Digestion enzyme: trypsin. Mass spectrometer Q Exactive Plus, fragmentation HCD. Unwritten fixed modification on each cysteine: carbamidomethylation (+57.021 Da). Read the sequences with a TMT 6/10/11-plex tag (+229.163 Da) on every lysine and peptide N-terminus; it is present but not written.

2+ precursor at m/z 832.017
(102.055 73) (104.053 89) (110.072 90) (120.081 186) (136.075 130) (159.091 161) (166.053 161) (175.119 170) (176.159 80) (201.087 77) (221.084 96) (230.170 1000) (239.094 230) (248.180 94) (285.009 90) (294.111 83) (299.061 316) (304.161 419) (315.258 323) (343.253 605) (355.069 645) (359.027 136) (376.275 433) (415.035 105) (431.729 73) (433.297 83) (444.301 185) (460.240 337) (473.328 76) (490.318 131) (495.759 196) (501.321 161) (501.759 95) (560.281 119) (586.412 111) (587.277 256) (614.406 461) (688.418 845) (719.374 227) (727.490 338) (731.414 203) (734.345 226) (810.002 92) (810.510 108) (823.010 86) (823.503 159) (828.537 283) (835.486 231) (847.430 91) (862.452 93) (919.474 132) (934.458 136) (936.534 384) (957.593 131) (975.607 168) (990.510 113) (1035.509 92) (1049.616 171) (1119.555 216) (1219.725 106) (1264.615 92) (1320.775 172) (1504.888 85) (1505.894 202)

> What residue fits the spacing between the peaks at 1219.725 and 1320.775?
Subtraction gives 101.050, which matches the residue mass of threonine (T) (101.048).

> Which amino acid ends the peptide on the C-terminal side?
Residue: lysine (K).

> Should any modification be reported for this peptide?
No, nothing to report.

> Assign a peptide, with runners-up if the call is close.
ITGLITFPTNK 0.99

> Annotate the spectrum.
120.081 (immonium F); 230.170 (whole tag); 315.258 (a1); 343.253 (b1); 376.275 (y1); 444.301 (b2); 473.328 (a3); 490.318 (y2); 501.321 (b3); 586.412 (a4); 614.406 (b4); 688.418 (y4); 727.490 (b5); 823.010 (p-H2O(2+)); 823.503 (p-NH3(2+)); 828.537 (b6); 835.486 (y5); 936.534 (y6); 957.593 (b7-H2O); 975.607 (b7); 1049.616 (y7); 1219.725 (y9); 1320.775 (y10)

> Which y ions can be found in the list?
y1, y2, y4, y5, y6, y7, y9 and y10.

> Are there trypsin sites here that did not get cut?
There are none.